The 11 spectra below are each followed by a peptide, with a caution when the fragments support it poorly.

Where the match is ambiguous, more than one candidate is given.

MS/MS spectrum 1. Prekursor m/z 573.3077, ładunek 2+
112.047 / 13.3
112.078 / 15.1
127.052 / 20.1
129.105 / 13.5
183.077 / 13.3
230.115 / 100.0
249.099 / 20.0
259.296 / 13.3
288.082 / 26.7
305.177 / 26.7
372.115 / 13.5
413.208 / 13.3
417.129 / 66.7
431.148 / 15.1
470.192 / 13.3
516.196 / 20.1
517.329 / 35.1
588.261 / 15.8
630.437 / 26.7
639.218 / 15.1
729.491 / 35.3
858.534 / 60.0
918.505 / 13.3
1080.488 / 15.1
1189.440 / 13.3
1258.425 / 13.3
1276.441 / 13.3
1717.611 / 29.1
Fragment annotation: 288.082 (b(2)), 305.177 (y(3)), 417.129 (b(3)), 516.196 (b(4)), 517.329 (y(5)), 729.491 (y(7)), 858.534 (y(8))
Suggested sequence: (cam)-DDEVIVLTGK (confidence 0.75); alternatively something else (confidence 0.25)

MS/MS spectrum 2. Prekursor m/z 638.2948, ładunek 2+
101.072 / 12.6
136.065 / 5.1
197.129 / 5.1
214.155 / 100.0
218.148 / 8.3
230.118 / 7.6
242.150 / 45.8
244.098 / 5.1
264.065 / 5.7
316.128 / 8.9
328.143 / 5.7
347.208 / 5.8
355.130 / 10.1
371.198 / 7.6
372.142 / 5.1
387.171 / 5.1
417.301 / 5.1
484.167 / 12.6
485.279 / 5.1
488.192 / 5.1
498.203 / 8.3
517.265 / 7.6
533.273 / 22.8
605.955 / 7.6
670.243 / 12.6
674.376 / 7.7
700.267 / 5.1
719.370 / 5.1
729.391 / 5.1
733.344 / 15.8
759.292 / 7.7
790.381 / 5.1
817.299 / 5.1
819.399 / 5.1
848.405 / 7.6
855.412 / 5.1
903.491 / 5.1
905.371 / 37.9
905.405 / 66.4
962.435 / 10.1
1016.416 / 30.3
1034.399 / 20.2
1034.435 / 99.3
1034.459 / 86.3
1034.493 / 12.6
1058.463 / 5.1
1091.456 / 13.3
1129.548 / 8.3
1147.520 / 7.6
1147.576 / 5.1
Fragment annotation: 101.072 (a(1)), 214.155 (a(2)), 218.148 (y(2)), 242.150 (b(2)), 316.128 (EW internal), 371.198 (b(3)), 533.273 (y(4)), 733.344 (y(6)), 905.405 (y(8)), 1016.416 (y(9)-H2O), 1034.435 (y(9)), 1058.463 (b(9)), 1147.520 (y(10))
Suggested sequence: (cam)-ALEGDAEWEAK (confidence 0.80); alternatively something else (confidence 0.20)

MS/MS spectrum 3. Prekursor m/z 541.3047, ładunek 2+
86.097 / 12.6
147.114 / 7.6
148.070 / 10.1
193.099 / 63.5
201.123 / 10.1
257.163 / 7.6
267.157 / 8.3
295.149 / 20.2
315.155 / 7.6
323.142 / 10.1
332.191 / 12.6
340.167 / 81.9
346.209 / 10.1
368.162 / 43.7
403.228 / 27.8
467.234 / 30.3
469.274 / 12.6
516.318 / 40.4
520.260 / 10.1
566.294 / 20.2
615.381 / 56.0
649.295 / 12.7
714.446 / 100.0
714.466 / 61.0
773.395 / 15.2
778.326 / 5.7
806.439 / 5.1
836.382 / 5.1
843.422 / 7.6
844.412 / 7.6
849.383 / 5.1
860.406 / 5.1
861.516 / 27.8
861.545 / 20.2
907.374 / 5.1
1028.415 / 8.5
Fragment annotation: 86.097 (imm. L/I), 147.114 (y(1)), 193.099 (a(1)), 332.191 (y(3)), 340.167 (a(2)), 346.209 (FVV internal), 368.162 (b(2)), 403.228 (y(4)), 467.234 (b(3)), 516.318 (y(5)), 566.294 (b(4)), 615.381 (y(6)), 714.446 (y(7)), 861.516 (y(8))
Suggested sequence: (cam)-YFVVIAGQK (confidence 0.85); alternatively something else (confidence 0.15)
Mods: carbamidomethylation on the N-terminus

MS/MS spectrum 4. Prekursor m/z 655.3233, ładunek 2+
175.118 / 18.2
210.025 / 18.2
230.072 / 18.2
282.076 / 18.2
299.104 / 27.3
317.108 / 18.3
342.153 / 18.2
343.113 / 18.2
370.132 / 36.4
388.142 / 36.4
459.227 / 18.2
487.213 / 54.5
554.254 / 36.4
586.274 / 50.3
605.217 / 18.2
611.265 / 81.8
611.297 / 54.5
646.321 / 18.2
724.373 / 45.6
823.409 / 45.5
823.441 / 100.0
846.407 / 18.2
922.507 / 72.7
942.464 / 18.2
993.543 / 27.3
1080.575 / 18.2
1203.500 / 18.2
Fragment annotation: 175.118 (y(1)), 299.104 (b(3)-H2O), 317.108 (b(3)), 370.132 (b(4)-H2O), 388.142 (b(4)), 487.213 (b(5)), 554.254 (y(4)), 586.274 (b(6)), 646.321 (parent-H2O^2), 724.373 (y(6)), 823.441 (y(7)), 922.507 (y(8)), 993.543 (y(9)), 1080.575 (y(10))
Suggested sequence: (cam)-DGSAVVLGYTDR (confidence 0.75); alternatively something else (confidence 0.25)

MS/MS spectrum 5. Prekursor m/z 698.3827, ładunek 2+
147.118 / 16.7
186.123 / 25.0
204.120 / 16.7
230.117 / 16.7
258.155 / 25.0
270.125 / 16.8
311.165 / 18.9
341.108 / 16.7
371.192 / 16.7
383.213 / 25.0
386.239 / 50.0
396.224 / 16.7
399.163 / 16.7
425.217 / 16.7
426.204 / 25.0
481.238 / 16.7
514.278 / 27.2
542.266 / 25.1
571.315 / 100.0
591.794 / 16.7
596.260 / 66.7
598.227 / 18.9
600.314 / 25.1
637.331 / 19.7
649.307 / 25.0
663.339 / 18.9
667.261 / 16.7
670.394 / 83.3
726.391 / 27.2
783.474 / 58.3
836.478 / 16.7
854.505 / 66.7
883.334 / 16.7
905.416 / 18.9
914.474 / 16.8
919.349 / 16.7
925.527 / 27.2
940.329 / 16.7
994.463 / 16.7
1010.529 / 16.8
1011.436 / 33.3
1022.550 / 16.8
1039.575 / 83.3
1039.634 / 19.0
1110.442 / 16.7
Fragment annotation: 386.239 (y(4)), 542.266 (b(6)), 571.315 (y(6)), 596.260 (b(7)-NH3), 670.394 (y(7)), 726.391 (b(8)), 783.474 (y(8)), 854.505 (y(9)), 1010.529 (b(11)), 1022.550 (y(11)-NH3), 1039.575 (y(11))
Suggested sequence: N(deam)GALNAAIVGQPAAK (confidence 0.85); alternatively something else (confidence 0.15)
Mods: deamidation on N1

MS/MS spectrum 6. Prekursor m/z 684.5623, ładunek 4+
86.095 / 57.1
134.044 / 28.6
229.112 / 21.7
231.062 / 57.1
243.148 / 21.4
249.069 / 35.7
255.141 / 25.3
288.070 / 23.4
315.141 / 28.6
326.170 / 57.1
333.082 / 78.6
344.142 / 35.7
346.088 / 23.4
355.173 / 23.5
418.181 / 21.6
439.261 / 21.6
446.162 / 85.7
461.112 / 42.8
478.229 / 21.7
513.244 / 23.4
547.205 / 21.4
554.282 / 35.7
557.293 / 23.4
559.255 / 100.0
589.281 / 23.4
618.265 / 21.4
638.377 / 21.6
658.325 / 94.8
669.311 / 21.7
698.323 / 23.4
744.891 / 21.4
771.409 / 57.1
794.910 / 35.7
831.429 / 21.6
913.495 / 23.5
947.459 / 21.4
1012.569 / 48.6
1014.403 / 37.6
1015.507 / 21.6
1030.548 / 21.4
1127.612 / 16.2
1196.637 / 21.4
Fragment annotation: 86.095 (imm. L/I), 134.044 (y(1)), 231.062 (y(2)-H2O), 249.069 (y(2)), 326.170 (PVE internal), 333.082 (b(2)), 346.088 (y(3)-H2O), 418.181 (a(3)), 446.162 (b(3)), 461.112 (y(4)-H2O), 554.282 (PVELD internal), 559.255 (b(4)), 658.325 (b(5)), 669.311 (PVELDD internal), 771.409 (b(6)), 794.910 (b(13)^2), 1196.637 (b(10))
Suggested sequence: (cam)-C(cam)DLLVLKPEAYQTPVELDDDDDD (confidence 0.40); alternatively something else (confidence 0.60)

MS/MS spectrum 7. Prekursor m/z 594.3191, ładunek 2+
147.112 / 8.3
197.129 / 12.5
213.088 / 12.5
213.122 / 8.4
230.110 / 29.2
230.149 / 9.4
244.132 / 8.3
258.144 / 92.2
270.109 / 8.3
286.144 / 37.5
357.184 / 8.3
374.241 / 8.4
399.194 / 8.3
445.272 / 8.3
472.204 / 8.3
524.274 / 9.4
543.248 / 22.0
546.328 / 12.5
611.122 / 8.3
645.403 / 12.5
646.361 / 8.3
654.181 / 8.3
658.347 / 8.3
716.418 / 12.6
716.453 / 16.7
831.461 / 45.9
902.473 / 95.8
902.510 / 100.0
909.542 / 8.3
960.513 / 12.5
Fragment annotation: 147.112 (y(1)), 244.132 (TAA internal), 258.144 (a(2)), 286.144 (b(2)), 357.184 (b(3)), 374.241 (y(4)), 445.272 (y(5)), 472.204 (b(4)), 543.248 (b(5)), 546.328 (y(6)), 645.403 (y(7)), 716.418 (y(8)), 831.461 (y(9)), 902.510 (y(10))
Suggested sequence: (cam)-DIADAVTAAGVK (confidence 0.70); alternatively something else (confidence 0.30)

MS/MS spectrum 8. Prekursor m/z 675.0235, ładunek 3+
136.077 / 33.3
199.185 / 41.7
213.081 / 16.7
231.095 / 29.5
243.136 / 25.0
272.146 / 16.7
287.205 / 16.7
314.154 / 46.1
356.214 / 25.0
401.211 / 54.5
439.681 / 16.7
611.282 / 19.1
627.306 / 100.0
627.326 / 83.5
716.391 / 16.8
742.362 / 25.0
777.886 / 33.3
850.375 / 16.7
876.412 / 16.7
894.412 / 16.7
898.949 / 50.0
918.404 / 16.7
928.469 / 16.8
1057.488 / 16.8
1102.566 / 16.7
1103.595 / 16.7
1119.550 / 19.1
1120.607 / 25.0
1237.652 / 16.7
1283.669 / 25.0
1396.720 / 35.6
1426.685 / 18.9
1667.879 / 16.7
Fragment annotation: 136.077 (imm. Y), 314.154 (y(5)^2), 356.214 (b(3)), 401.211 (y(3)), 627.306 (y(5)), 742.362 (y(12)^2), 777.886 (y(13)^2), 898.949 (y(15)^2), 1119.550 (y(9)), 1120.607 (b(10)), 1283.669 (b(11)), 1396.720 (b(12)), 1426.685 (y(11))
Suggested sequence: IIELAGH(cam)LDTYIPEPER (confidence 0.60); alternatively IIELAGHLD(cam)TYIPEPER (confidence 0.10); alternatively something else (confidence 0.30)

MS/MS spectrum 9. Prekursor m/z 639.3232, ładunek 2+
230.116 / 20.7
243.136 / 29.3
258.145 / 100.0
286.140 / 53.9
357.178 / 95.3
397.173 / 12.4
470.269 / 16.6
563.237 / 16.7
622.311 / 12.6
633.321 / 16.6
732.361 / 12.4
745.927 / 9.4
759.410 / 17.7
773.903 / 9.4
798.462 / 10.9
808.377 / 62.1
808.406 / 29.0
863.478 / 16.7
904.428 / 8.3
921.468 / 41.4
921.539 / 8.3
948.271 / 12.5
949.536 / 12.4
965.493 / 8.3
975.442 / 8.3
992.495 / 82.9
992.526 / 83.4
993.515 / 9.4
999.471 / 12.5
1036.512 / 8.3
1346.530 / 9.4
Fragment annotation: 258.145 (a(2)), 286.140 (b(2)), 357.178 (b(3)), 470.269 (b(4)), 622.311 (y(5)), 808.377 (y(7)), 904.428 (y(8)-NH3), 921.468 (y(8)), 992.495 (y(9)), 999.471 (b(9)-H2O)
Suggested sequence: (cam)-DIALGEDFVNK (confidence 0.35); alternatively something else (confidence 0.65)

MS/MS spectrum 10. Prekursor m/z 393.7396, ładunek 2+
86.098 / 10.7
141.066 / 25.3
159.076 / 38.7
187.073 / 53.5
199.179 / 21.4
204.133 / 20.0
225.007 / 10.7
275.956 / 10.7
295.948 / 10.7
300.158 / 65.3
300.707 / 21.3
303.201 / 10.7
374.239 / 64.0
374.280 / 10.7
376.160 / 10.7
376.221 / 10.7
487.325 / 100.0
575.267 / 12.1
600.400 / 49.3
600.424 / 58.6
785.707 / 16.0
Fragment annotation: 86.098 (imm. L/I), 159.076 (a(2)), 187.073 (b(2)), 204.133 (y(2)), 300.158 (b(3)), 300.707 (y(6)^2), 303.201 (y(3)), 374.239 (y(4)), 487.325 (y(5)), 600.400 (y(6))
Suggested sequence: GEIIAVGK (confidence 0.98)
Mods: none

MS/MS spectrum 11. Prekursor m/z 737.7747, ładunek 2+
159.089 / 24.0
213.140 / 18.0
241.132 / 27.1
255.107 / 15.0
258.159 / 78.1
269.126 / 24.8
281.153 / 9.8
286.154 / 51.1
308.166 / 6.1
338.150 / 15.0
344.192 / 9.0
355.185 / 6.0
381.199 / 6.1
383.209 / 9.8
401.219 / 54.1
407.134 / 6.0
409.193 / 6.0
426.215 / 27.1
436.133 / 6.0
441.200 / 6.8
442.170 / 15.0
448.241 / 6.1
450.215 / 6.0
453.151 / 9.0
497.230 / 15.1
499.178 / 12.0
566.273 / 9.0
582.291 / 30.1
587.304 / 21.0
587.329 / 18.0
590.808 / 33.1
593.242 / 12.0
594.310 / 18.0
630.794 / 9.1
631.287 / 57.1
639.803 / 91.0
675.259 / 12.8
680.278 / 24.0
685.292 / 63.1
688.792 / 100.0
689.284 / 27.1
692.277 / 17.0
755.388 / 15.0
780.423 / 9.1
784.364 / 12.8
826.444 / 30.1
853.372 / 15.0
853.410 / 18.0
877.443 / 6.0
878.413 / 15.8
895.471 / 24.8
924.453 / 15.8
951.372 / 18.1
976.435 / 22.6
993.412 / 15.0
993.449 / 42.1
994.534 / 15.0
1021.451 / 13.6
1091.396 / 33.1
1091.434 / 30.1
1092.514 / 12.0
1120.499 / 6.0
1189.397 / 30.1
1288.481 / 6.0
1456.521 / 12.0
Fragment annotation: 159.089 (a(1)), 258.159 (a(2)), 286.154 (b(2)), 344.192 (y(3)-H3PO4), 401.219 (y(4)-H3PO4), 426.215 (b(4)-H3PO4), 442.170 (y(3)), 453.151 (b(3)), 587.304 (y(6)-H3PO4), 685.292 (y(6)), 688.792 (parent-H3PO4^2), 692.277 (b(6)-H3PO4), 784.364 (y(7)), 853.372 (y(8)-H3PO4), 951.372 (y(8)), 1091.434 (y(10)-H3PO4), 1189.397 (y(10)), 1288.481 (y(11))
Suggested sequence: WVS(ph)AS(ph)VSVGS(ph)QK (confidence 0.98)
Mods: phosphorylation on S3, phosphorylation on S5 and phosphorylation on S10

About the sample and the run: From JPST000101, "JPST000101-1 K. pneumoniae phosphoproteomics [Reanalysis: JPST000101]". The sample was taken from Klebsiella pneumoniae. Phosphoproteomics of bacteria using a phosphopeptide enrichment protocol designed to identify over 1000 phosphopeptides from a single bacterial sample, used to define serine/threonine phosphorylation motifs. Protein cleavage by trypsin. Analysis was carried out on TripleTOF 5600.